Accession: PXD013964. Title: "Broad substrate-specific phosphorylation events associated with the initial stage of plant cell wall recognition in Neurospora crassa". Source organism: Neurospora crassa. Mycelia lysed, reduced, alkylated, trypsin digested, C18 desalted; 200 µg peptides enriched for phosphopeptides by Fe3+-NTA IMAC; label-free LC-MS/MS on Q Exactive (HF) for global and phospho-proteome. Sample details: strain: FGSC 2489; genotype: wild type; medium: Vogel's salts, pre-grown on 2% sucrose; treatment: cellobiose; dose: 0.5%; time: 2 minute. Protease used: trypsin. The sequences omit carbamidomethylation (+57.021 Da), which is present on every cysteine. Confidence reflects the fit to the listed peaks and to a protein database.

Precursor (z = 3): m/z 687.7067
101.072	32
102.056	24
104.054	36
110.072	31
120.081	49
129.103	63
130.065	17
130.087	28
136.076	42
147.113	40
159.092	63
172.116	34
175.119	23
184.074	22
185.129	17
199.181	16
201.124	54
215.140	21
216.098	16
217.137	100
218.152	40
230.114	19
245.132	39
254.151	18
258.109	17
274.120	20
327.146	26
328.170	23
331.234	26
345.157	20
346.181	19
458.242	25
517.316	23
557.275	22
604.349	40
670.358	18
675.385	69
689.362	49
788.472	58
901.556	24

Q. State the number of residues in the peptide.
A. Residue count: 20.

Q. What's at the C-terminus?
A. K, lysine.

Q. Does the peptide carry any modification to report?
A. Nope.

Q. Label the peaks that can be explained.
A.
147.113 y1 +K
218.152 y2 +A
331.234 y3 +L
517.316 y4 +W
604.349 y5 +S
675.385 y6 +A
788.472 y7 +L
901.556 y8 +L
245.132 b2 +ML
346.181 b3 +T
129.103 y1-H2O
130.087 y1-NH3
201.124 y2-NH3
328.170 b3-H2O
557.275 b6-H2O
670.358 b7-H2O
217.137 a2
185.129 internal-LA
215.140 internal-LT
216.098 internal-SQ
230.114 internal-TAG
258.109 internal-QE
274.120 internal-SW
327.146 internal-ASW-H2O
345.157 internal-ASW
458.242 internal-LASW
101.072 imm. Q
102.056 imm. E
104.054 imm. M
159.092 imm. W

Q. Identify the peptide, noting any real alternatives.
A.
1. MLTAGTLAGSQELLASWLAK (prob. 99%)

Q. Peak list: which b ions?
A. b2 and b3.

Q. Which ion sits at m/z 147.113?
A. m/z: 147.113 | Ion: y1 | Description: the last residue (K), charge 1+